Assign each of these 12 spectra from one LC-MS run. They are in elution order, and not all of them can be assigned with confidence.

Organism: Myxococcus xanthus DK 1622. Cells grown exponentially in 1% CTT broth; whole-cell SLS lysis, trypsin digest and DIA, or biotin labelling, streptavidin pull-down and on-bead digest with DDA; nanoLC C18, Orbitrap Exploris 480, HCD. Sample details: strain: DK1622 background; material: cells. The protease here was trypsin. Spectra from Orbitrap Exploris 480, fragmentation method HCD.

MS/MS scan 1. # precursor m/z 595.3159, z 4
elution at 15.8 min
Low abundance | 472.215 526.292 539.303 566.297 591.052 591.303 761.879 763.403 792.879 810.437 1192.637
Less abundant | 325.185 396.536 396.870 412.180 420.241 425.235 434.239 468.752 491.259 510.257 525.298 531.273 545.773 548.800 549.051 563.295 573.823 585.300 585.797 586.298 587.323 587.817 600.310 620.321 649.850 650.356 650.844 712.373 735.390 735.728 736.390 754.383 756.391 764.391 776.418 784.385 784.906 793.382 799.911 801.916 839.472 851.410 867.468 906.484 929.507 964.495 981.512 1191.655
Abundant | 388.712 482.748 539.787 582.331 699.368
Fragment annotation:
325.185,internal INP
388.712,y7^2+
396.536,y12^3+
396.870,y12^3+ iso1
412.180,internal PAGAD
425.235,b8-H2O^2+
434.239,b8^2+
472.215,b4
482.748,b9-NH3^2+
491.259,b9^2+
510.257,y10^2+
531.273,b10-NH3^2+
539.787,b10^2+
545.773,y11^2+
548.800,y21^4+
549.051,y21^4+ iso1
563.295,y5
585.300,y12-H2O^2+
587.323,b11-H2O^2+
587.817,b11-NH3^2+
591.052,precursor-NH3^4+
591.303,precursor-NH3^4+ iso1
600.310,b5
650.844,y13^2+
699.368,y14^2+
754.383,b7
756.391,y15^2+
776.418,y7
801.916,b16^2+
839.472,a8
867.468,b8
964.495,b9-NH3
981.512,b9
1191.655,b11
ID: ADREKPGINPLPAGADGRPAGYR
Match probability: 0.99
Mass error: +3.9 ppm

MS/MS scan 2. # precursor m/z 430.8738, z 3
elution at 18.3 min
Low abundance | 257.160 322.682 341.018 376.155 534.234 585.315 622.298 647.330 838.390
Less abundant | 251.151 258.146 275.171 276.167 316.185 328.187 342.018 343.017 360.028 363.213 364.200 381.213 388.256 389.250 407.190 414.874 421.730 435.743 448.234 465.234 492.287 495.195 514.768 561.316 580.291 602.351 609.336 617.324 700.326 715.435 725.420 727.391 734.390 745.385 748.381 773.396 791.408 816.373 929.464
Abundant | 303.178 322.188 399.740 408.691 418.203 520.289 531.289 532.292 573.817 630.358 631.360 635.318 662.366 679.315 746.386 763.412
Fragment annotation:
322.188,y2
408.691,y7^2+
465.234,y8^2+
514.768,y9^2+
580.291,y10^2+
622.298,y5
679.315,y6
816.373,y7
929.464,y8
ID: MMVIHGGQDFR
Match probability: 0.90
Mass error: -1.0 ppm

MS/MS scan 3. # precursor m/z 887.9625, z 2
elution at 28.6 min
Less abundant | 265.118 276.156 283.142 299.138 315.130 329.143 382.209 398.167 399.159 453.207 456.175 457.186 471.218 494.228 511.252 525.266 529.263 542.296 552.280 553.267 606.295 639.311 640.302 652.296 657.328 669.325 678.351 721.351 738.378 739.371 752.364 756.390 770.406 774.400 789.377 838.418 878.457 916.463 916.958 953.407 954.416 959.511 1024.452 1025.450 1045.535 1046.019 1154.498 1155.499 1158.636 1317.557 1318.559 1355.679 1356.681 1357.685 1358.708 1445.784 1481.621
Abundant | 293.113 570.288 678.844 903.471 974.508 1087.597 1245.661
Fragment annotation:
329.143,b3
398.167,b4-H2O
399.159,b4-NH3
511.252,b5-H2O
529.263,b5
606.295,y5
669.325,b7-H2O
789.377,y7-NH3
878.457,precursor-H2O^2+
903.471,y8
974.508,y9
1087.597,y10
1158.636,y11
1245.661,y12
1445.784,y14
ID: QAESLSALAPTVNMSVR selected as M+1
Match probability: 0.90

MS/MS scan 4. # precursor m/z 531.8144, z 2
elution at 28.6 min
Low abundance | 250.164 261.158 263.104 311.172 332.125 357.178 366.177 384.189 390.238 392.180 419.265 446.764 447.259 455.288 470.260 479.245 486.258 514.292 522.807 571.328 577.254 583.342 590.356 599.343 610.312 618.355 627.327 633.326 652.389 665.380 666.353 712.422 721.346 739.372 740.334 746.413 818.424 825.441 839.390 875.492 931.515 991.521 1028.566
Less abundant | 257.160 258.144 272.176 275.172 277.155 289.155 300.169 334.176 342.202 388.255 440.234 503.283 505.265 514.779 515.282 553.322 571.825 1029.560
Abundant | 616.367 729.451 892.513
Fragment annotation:
257.160,y2-H2O
258.144,y2-NH3
275.172,y2
277.155,internal IY
334.176,b3
342.202,internal IID
357.178,internal DLQ
388.255,y3
390.238,internal IYI
419.265,a4
446.764,y7^2+
447.259,b4
455.288,internal IIDL
470.260,internal IDLQ
486.258,y4-NH3
503.283,y4
505.265,internal YIID
522.807,precursor-H2O^2+
599.343,y5-NH3
616.367,y5
712.422,y6-NH3
729.451,y6
875.492,y7-NH3
892.513,y7
ID: GIYIIDLQK
Match probability: 0.99
Mass error: +2.0 ppm

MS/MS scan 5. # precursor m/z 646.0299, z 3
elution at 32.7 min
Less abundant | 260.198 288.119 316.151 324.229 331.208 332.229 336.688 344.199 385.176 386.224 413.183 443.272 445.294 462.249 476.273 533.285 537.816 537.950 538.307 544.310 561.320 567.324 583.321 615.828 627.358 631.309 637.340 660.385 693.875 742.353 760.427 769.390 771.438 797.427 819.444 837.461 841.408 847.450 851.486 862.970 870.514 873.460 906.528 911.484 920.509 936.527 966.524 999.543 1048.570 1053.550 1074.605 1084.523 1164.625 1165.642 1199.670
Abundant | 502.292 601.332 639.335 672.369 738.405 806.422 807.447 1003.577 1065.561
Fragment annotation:
324.229,b3
332.229,y3
336.688,y7^2+
386.224,y8^2+
413.183,internal PEW
537.950,y15^3+
544.310,y5
583.321,y6-H2O
601.332,y6
672.369,y7
771.438,y8
797.427,y15-H2O^2+
806.422,y15^2+
819.444,b7-H2O
837.461,b7
862.970,y16^2+
870.514,y9
911.484,y17^2+
936.527,b8
999.543,y10
1065.561,b9
1164.625,b10
1199.670,y12
ID: IPIPEWTVEVVAGPDKGK selected as M+1
Match probability: 0.90

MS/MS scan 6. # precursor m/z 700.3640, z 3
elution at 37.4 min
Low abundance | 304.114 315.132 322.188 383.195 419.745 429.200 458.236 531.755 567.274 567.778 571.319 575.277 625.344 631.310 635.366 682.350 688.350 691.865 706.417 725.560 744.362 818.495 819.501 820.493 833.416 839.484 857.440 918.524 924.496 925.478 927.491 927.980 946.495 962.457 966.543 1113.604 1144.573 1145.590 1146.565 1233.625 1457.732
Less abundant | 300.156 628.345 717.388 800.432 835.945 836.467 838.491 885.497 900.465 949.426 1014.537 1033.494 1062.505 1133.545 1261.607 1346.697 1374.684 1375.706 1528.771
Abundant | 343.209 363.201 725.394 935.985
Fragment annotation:
300.156,b3
315.132,internal EAN
343.209,y3
363.201,y7^2+
383.195,internal PGID
419.745,y8^2+
429.200,b4
458.236,y4
571.319,y5
628.345,y6
725.394,y7
800.432,y15^2+
835.945,y16^2+
838.491,y8
900.465,y17^2+
935.985,y18^2+
949.426,b9
966.543,y9
1062.505,b10
1133.545,b11
1261.607,b12
1346.697,a13
1374.684,b13
1528.771,b15
ID: DIAEANAELLAQLPGIDPAR plus a sodium ion in place of a proton (+21.982 Da), site not determined
Match probability: 0.90

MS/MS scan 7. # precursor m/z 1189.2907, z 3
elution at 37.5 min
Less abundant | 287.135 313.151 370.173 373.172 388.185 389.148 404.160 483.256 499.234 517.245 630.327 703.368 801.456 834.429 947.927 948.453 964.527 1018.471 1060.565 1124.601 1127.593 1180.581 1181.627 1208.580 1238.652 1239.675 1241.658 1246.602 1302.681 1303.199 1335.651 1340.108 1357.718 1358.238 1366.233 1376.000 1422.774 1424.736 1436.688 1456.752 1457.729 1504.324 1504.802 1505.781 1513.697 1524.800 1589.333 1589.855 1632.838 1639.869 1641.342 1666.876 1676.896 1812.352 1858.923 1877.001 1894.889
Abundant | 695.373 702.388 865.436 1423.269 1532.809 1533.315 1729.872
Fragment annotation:
287.135,b3
370.173,b4-H2O
388.185,b4
483.256,b5-H2O
702.388,y7
703.368,internal PISELY
801.456,y8
834.429,b8
964.527,y9
1060.565,y19^2+
1124.601,y20^2+
1127.593,y10
1238.652,y22^2+
1302.681,y23^2+
1357.718,y24-H2O^2+
1423.269,y25^2+
1456.752,y13
1504.802,y26^2+
1524.800,y27-NH3^2+
1533.315,y27^2+
1589.855,y28^2+
1666.876,y15
1877.001,y17
ID: TNATIGYIQQLDQN[+0.9840]KPLPISELYYVGGINSVR
Match probability: 0.80
Competing matches: TNATIGYIQQLDQNKPLPISELYYVGGINSVR selected as M+1 [0.15]
A deamidated peptide is hard to tell from a heavier isotope of the unmodified one.

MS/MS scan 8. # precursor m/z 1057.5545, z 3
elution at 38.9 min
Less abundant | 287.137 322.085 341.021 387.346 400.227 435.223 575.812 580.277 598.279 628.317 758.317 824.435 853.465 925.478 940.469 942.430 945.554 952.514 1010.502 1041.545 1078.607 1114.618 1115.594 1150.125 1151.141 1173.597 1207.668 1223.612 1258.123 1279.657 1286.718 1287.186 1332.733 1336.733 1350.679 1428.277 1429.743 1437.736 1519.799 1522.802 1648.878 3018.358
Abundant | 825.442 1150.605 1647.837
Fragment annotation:
400.227,y3
575.812,y10^2+
580.277,b7-H2O
598.279,b7
628.317,internal PSVC[+57.0215]IA
758.317,b8
824.435,y15^2+
825.442,y7
940.469,y8
942.430,b10
1114.618,y20^2+
1115.594,b22^2+
1150.125,y21^2+
1150.605,y10
1279.657,y11
1350.679,y12
1428.277,y26^2+
1437.736,y13
1522.802,b15
1647.837,y15
ID: GEGAPSVC[+57.0215]IAPELKLPLSAEPLDPAAWQPR selected as M+1
Match probability: 0.90

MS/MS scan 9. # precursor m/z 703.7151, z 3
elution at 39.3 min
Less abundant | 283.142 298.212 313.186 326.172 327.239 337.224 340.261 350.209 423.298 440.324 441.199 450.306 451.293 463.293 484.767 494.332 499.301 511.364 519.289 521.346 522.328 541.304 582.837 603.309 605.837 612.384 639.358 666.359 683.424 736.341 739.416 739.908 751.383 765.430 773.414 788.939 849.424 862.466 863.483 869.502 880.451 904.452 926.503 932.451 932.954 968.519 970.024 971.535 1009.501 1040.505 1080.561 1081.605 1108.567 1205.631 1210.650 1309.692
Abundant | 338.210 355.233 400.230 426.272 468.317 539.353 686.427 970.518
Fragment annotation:
400.230,y4
499.301,y5
612.384,y6
683.424,y7
788.939,y16^2+
862.466,y17^2+
926.503,y18^2+
970.024,y19^2+
970.518,y19^2+ iso1
1040.505,b10
ID: AVSQFVSLADISSVALVGPAR + a sodium ion in place of a proton (+21.982 Da) (site open)
Match probability: 0.90

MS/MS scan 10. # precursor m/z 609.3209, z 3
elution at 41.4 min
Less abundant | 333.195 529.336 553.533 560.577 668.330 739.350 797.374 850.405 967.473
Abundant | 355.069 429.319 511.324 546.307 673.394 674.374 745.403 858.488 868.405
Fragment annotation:
333.195,y2
546.307,y5
668.330,b7
674.374,y6
745.403,y7
797.374,b8
850.405,b9-H2O
858.488,y8
868.405,b9
967.473,b10
ID: DLGPEGVEAVLAQAAAWK selected as M+1
Match probability: 0.90

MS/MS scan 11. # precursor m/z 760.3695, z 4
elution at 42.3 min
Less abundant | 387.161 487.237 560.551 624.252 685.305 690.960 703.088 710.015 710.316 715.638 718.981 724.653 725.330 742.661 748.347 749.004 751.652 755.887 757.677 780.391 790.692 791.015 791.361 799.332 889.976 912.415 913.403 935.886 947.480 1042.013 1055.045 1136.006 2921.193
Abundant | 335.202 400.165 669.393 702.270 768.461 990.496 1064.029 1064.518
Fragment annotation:
335.202,y7^2+
387.161,b3
400.165,b7^2+
669.393,y7
702.270,b6
768.461,y8
799.332,b7
912.415,b8
935.886,b16^2+
990.496,y19^2+
1064.029,y20^2+
1136.006,b20^2+
ID: RDDAEDPIFSDTLELDLSTVVPSLAGPK plus a calcium ion in place of two protons (+37.947 Da), site not determined
Match probability: 0.20
Competing matches: RDDAEDPLFSDTLELDLSTVVPSLAGPK with a calcium ion in place of two protons (+37.947 Da); the site is not settled [0.20]; another sequence or form [0.60]
I/L variants: identical fragment masses.

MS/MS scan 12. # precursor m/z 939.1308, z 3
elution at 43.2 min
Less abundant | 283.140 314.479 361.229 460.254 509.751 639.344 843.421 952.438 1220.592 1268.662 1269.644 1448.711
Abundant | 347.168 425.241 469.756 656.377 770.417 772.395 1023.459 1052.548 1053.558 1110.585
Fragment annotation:
283.140,internal NPA
347.168,y3
425.241,internal PVLD
460.254,y4
469.756,y9^2+
639.344,y6-NH3
656.377,y6
770.417,y7
1023.459,b9
1052.548,y10
1053.558,y10 iso1
ID: ALGFDWDFAPVLDVDTNPANPVIGDR selected as M+1
Match probability: 0.90